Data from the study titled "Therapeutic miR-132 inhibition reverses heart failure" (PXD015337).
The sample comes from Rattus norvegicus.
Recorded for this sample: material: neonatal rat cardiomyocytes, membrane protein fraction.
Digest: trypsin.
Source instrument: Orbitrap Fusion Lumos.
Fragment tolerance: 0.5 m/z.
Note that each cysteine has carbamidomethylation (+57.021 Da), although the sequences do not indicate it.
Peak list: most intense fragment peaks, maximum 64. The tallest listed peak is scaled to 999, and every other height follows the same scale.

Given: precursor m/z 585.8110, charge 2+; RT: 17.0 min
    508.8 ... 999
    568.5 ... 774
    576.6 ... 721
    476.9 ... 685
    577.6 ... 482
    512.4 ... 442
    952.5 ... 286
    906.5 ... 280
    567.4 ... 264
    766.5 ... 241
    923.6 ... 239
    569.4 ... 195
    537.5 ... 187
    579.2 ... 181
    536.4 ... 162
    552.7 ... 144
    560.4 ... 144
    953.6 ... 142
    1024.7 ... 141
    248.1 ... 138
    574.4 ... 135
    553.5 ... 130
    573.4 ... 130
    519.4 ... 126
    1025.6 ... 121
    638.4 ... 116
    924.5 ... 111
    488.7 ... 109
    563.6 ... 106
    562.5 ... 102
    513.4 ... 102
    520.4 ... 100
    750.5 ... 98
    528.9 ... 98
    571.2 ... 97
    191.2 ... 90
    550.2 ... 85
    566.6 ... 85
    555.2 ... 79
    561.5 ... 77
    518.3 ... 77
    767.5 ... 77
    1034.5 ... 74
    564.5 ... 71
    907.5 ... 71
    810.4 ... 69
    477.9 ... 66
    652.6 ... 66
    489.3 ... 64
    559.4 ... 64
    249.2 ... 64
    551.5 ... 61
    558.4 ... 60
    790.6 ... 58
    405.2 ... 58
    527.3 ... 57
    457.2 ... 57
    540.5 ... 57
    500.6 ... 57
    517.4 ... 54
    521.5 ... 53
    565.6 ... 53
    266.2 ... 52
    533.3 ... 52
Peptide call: FAGEKNYLTK [0.99]
Mods: none | Formula: C54H83N13O16 | Theoretical neutral mass: 1169.6081 Da | Share of listed intensity explained: 38% | Bonds covered: 7 of 9 | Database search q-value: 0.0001 | Protein match: Protein S100-A10 (S100a10, P05943) | Protein's organism: Rattus norvegicus
Ion assignments: a(2) = 191.2; y(2) or a(3) = 248.1; b(4) = 405.2; y(8)^2 = 476.9; y(9)^2 = 512.4; b(5) = 533.3; parent-H2O^2 = 576.6; y(5) = 638.4; y(6) = 766.5; y(6) 13C = 767.5; b(7) = 810.4; b(8)-NH3 = 906.5; b(8)-NH3 13C = 907.5; b(8) = 923.6; b(8) 13C = 924.5; y(8) = 952.5; y(8) 13C = 953.6; b(9) = 1024.7